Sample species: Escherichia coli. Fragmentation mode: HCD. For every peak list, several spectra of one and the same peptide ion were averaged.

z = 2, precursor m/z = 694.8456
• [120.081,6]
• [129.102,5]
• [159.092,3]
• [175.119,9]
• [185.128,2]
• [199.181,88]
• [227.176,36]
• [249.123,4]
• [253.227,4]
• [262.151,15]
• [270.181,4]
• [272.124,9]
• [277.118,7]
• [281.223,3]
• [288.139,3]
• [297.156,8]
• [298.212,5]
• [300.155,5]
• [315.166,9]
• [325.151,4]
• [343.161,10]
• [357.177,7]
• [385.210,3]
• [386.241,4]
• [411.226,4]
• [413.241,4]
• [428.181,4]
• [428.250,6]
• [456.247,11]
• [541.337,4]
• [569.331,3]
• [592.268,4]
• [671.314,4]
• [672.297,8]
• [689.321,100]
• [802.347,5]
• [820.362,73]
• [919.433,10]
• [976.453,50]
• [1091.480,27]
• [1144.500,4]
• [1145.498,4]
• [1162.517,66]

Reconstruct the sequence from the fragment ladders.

Given a precursor m/z of 694.8456 and a charge of 2+, the neutral mass equals 1387.677 Da.

y series | from C-terminus | start H2O + H+ (19.018):
y1 175.119: +156.101 = R
y2 262.151: +87.032 = S
y 592.268: +330.117 = an unread stretch
y 689.321: +97.053 = P
y 820.362: +131.041 = M
y 919.433: +99.071 = V
y 976.453: +57.020 = G
y 1091.480: +115.027 = D
y 1162.517: +71.037 = A
Spacing between the final y ion and MH+: 226.17 = tentatively L/I + L/I

b series | from N-terminus | start H+ (1.007):
b2 227.176: +226.169 = tentatively L/I + L/I
b3 298.212: +71.036 = A
b4 413.241: +115.029 = D
b 569.331: +156.090 = tentatively R, or G + V, order unknown

Together the steps give <226.169>ADGVMP<330.117>SR, with each open stretch written as its mass.

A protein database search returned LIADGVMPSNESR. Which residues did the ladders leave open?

LI weighs 226.168, for the gap of 226.169.
SNE weighs 330.118, for the gap of 330.117.
Peptide mass: 1387.677 Da (calculated).

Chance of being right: 99%
Fragment annotation: 689.321 y6; 199.181 a2; 820.362 y7; 1162.517 y11; 976.453 y9; 227.176 b2; 1091.480 y10; 262.151 y2; 919.433 y8; 343.161 internal ADGV; 175.119 y1; 272.124 internal DGV; 672.297 y6-NH3; 357.177 internal IADG; 802.347 y7-H2O; 298.212 b3; 300.155 internal IAD; 592.268 y5; 541.337 a6; 1145.498 y11-NH3; 428.181 internal PSNE; 1144.500 y11-H2O; 413.241 b4; 671.314 y6-H2O; 288.139 internal GVM; 569.331 b6; 185.128 internal IA